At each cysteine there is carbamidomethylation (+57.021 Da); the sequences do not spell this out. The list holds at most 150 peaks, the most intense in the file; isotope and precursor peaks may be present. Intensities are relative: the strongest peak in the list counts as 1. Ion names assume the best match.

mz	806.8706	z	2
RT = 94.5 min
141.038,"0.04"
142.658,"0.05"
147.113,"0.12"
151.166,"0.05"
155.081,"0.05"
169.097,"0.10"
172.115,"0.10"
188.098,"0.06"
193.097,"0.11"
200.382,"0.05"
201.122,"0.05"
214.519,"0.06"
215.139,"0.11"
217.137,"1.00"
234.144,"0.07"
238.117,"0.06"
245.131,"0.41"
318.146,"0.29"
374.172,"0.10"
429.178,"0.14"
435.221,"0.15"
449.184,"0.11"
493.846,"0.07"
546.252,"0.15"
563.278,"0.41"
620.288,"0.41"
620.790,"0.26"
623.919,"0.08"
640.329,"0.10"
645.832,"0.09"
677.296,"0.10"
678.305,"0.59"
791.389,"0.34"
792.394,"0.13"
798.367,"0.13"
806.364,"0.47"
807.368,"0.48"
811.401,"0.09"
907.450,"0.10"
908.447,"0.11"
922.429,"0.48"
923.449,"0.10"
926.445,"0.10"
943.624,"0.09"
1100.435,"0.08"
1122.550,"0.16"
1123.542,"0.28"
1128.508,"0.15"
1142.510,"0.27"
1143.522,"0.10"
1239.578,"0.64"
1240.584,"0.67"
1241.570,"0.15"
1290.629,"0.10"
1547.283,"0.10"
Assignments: 147.113: y1, 234.144: y2, 435.221: y5, 563.278: y6, 678.305: y7, 791.389: y8, 922.429: y9, 1142.510: y11, 1239.578: y12, 620.288: y12²⁺, 245.131: b2, 374.172: b3, 546.252: y6-NH3, 217.137: a2, 155.081: int. PG, 318.146: int. PGY, 449.184: int. PGYM, 677.296: int. PGYMID, 620.790: y12²⁺ isotope, 792.394: y8 isotope, 1143.522: y11 isotope, 1240.584: y12 isotope
Candidates:
1. MLEPGYMIDQGGSSK, 99%
Formula: C68H109N17O24S2 | Theoretical neutral mass: 1611.7273 Da | Precursor error: -0.4 ppm | Matched intensity: 63% | Backbone bonds with an ion: 10 of 14 | Measured neutral mass: 1611.727 Da

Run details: The study tests whether the histone-fold protein Bd0055 is an abundant chromatin component in the predatory bacterium Bdellovibrio bacteriovorus. Label-free proteomics was done on whole cell extracts of attack-phase cells and on sucrose-gradient fractions (soluble top fraction versus nucleoid fraction) to measure protein abundance and nucleoid enrichment. This deposit holds whole cell extract runs and top-fraction runs, each in duplicate. The proteins were cleaved with trypsin. The data were collected using HCD fragmentation.